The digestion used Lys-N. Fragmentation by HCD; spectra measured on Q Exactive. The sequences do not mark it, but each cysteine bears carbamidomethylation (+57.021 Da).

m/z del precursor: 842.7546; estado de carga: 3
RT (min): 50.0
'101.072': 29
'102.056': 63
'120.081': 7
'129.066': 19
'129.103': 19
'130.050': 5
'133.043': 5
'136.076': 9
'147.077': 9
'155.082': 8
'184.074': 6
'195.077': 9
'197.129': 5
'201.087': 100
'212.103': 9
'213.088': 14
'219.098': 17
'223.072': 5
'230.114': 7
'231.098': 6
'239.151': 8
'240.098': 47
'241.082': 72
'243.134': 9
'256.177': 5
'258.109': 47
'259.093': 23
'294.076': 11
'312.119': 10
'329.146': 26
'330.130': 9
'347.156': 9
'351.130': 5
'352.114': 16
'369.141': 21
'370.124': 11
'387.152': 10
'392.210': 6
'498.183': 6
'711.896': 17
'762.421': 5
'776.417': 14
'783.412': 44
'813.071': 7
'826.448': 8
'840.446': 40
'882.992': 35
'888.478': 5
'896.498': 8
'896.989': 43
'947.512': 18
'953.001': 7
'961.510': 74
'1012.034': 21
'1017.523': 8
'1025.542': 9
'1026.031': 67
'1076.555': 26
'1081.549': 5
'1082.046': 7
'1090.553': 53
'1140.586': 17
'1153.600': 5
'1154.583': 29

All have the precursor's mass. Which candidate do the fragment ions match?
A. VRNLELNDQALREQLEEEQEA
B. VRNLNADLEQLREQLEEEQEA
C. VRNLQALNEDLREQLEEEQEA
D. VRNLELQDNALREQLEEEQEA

B = VRNLNADLEQLREQLEEEQEA. Matched fragment ions of the b and y series: 12 for A, 16 for B, 12 for C and 12 for D.

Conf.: confident, 99%
Fragment ions:
219.10: y2+
347.16: y3+
256.18: b2+
783.41: b7+
392.21: b7++
896.50: b8+
1025.54: b9+
1153.60: b10+
711.90: b12++
776.42: b13++
840.45: b14++
896.99: b15++
961.51: b16++
1026.03: b17++
1090.55: b18++
1154.58: b19++
201.09: y2-H2O+
329.15: y3-H2O+
330.13: y3-NH3+
239.15: b2-NH3+
888.48: b15-NH3++
953.00: b16-NH3++
1017.52: b17-NH3++
1081.55: b18-H2O++
1082.05: b18-NH3++
230.11: EQ-CO internal
231.10: EE-CO internal
240.10: EQ-H2O internal
241.08: EE-H2O internal
243.13: LE internal
258.11: EQ internal
259.09: EE internal
369.14: EEQ-H2O internal
387.15: EEQ internal
101.07: Q immonium
102.06: E immonium